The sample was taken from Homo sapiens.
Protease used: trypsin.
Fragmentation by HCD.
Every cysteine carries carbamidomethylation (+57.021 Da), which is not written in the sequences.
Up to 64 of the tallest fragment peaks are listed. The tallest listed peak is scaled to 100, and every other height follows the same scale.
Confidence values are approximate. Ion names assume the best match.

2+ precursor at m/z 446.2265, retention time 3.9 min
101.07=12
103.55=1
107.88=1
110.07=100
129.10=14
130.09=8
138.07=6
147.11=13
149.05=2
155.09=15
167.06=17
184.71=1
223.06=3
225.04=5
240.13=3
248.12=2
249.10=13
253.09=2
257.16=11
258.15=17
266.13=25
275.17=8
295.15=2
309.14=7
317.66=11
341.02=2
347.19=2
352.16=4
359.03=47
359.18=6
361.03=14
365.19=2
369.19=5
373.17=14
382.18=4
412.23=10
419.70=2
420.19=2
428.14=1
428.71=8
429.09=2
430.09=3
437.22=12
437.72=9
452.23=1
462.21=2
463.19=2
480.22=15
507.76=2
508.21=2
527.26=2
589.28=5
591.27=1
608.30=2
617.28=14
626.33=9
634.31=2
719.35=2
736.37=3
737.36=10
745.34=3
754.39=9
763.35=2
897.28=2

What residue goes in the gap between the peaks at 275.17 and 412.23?
The observed gap, 137.06, agrees with the residue mass of histidine (H), 137.06.

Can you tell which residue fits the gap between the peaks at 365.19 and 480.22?
Taking the difference yields 115.03, in agreement with aspartate (D), residue mass 115.03.

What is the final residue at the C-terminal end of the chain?
The residue is lysine (K).

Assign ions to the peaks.
y1 +K 147.11
y2 +Q 275.17
y3 +H 412.23
y4 +D 527.26
y5 +V 626.33
y6 +Q 754.39
b2 +HQ 266.13
b3 +V 365.19
b4 +D 480.22
b5 +H 617.28
b5++ 309.14
b6 +Q 745.34
b6++ 373.17
y1-H2O 129.10
y1-NH3 130.09
y2-H2O 257.16
y2-NH3 258.15
y6-NH3 737.36
y6-NH3++ 369.19
b2-H2O 248.12
b2-NH3 249.10
b3-H2O 347.19
b4-H2O 462.21
b4-NH3 463.19
a4 452.23
a5 589.28
parent-H2O++ 437.22
parent-NH3++ 437.72
int(DH) 253.09
int(VDH) 352.16
immonium Q 101.07
immonium H 110.07

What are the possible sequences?
HQVDHQK (high, 99%)

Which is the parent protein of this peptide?
Protein Spindly (SPDL1, Q96EA4), residues 132 to 138.

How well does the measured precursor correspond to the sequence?
Calc. m/z 446.2252, error +2.9 ppm.

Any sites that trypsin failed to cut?
Missed sites: 0.

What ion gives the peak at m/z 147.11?
The peak at m/z 147.11 is assigned to y1, which represents the last residue (K), charge 1+.